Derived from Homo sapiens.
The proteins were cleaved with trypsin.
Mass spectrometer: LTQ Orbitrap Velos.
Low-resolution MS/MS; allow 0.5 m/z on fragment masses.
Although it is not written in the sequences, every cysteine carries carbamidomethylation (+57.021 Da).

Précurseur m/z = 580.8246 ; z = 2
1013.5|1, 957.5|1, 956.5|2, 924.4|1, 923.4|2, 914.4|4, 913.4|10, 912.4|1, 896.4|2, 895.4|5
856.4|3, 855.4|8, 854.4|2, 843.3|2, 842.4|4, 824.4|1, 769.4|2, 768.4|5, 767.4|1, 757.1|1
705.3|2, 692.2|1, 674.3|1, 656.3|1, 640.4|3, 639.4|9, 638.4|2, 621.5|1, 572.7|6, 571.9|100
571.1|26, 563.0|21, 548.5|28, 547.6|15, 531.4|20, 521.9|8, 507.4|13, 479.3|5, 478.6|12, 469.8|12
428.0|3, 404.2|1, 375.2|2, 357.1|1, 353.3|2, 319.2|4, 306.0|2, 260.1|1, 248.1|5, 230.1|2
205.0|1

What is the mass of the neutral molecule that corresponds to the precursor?
Using (m/z − 1.00728) × 2, the mass is 1159.635 Da.

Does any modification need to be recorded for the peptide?
Yes, it has a SILAC label on K8 and a SILAC label on K11.

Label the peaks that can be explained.
248.1 y2, 319.2 y3, 639.4 y6, 768.4 y7, 855.4 y8, 956.5 y9, 478.6 y9(2+), 507.4 y10(2+), 842.4 b8, 913.4 b9, 469.8 y9-H2O(2+), 375.2 b4-H2O, 895.4 b9-H2O, 571.9 parent-H2O(2+), 640.4 y6 M+1, 769.4 y7 M+1, 843.3 b8 M+1, 856.4 y8 M+1, 914.4 b9 M+1, 957.5 y9 M+1

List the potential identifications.
FGTSETSK[+4.0251]APK[+4.0251] 0.99